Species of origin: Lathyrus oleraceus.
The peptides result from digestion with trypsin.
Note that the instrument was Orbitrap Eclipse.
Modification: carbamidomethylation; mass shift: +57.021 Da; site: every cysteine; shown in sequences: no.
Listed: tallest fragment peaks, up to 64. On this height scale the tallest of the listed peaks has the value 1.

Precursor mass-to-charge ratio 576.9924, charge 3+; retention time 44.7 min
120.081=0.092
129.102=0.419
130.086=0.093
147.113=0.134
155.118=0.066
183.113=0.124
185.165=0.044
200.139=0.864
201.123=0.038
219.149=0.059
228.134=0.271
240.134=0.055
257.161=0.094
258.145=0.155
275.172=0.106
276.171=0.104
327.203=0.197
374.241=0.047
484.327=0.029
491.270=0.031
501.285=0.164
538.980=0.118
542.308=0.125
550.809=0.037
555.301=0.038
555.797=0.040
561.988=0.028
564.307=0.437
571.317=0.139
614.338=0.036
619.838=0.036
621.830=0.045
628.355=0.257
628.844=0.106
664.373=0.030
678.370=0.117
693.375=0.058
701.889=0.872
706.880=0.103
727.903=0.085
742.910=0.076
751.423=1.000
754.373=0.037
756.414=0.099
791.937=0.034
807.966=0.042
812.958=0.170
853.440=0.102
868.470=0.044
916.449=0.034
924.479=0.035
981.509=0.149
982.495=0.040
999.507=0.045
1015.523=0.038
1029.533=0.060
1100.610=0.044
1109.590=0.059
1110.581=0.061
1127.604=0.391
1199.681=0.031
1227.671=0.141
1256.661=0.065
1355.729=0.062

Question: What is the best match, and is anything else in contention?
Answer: {"NLVFKPEREELVQK": "99%"}

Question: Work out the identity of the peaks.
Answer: y12²⁺ = 751.423, y11²⁺ = 701.889, a2 = 200.139, y9²⁺ = 564.307, y1-H2O = 129.102, y9 = 1127.604, b2 = 228.134, y10²⁺ = 628.355, b3 = 327.203, y12³⁺ = 501.285, y2-NH3 = 258.145, precursor-NH3³⁺ = 571.317, y1 = 147.113, y13³⁺ = 538.980, b11²⁺ = 678.370, y2 = 275.172, int FK = 276.171, y2-H2O = 257.161, y1-NH3 = 130.086, imm(F) = 120.081, b12²⁺ = 727.903, y12-NH3²⁺ = 742.910, b11 = 1355.729, y9-NH3 = 1110.581, y9-H2O = 1109.590, y11-NH3²⁺ = 693.375, y3 = 374.241, b10²⁺ = 621.830, y13²⁺ = 807.966, y9-NH3²⁺ = 555.797, y9-H2O²⁺ = 555.301, int PEREEL = 754.373, y10-NH3²⁺ = 619.838, b13²⁺ = 791.937